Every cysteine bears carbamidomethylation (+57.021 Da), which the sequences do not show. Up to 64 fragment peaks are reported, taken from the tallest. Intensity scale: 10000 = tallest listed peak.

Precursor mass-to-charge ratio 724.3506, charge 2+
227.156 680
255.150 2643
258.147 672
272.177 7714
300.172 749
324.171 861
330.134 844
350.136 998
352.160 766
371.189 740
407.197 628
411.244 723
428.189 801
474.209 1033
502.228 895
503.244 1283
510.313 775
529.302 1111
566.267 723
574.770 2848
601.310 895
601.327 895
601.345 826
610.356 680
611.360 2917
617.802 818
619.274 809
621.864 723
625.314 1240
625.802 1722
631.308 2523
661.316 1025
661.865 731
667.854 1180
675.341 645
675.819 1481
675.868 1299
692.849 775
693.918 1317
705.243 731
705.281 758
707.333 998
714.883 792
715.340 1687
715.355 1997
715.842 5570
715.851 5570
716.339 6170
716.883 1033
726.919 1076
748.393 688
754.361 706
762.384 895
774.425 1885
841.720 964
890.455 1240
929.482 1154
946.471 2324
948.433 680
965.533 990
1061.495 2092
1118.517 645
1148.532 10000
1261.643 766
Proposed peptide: WLSDGDYTVVHR 99%
Error: -1.7 ppm
Matched intensity: 49%
Backbone bonds with an ion: 8 of 11
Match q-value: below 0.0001
Precursor neutral mass: 1446.687 Da
Peaks accounted for:
411.244 y3 +VHR
510.313 y4 +V
611.360 y5 +T
774.425 y6 +Y
946.471 y8 +GD
1061.495 y9 +D
1148.532 y10 +S
574.770 y10++
631.308 y11++ +L
300.172 b2 +WL
502.228 b4 +SD
1118.517 b10-H2O
272.177 a2
715.340 parent-H2O++
715.842 parent-NH3++
716.339 parent-NH3++ 13C

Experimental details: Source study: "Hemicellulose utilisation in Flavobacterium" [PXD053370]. Material from Flavobacterium sp. F52 was analysed. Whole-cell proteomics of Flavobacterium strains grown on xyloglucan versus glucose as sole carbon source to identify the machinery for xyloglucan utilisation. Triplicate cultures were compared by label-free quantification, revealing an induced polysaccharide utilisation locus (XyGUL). Recorded for this sample: strain: DSM2064 (UW101); material: whole cells; medium: minimal A medium with xyloglucan. Digest: trypsin. MS/MS acquired on Orbitrap Fusion.